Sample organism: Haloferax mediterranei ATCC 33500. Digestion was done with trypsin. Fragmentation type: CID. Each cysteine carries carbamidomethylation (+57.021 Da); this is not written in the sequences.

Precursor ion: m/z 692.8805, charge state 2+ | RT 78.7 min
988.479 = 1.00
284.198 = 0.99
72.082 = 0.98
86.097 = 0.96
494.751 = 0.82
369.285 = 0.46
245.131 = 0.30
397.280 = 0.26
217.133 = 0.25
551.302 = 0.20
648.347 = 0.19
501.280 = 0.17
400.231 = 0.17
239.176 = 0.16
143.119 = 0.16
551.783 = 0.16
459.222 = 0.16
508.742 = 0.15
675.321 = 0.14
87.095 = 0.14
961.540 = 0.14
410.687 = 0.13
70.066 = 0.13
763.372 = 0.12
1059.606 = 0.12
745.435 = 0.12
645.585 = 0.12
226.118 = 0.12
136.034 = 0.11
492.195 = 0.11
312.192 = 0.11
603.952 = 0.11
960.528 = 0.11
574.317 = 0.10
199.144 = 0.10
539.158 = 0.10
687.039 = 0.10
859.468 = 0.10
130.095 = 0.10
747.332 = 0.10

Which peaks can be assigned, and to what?
* 400.231 = y4
* 501.280 = y5 +T
* 648.347 = y6 +F
* 763.372 = y7 +D
* 988.479 = y9 +PQ
* 494.751 = y9^2
* 284.198 = b3 +LGL
* 397.280 = b4 +L
* 143.119 = a2
* 369.285 = a4
* 226.118 = internal PQ
* 70.066 = imm P
* 86.097 = imm L/I

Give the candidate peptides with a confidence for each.
1. LGLLPQDFTPAGR (0.99)

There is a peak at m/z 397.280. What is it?
m/z 397.280 = b4; the first 4 residues (LGLL), charge 1+.

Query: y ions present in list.
y4, y5, y6, y7 and y9.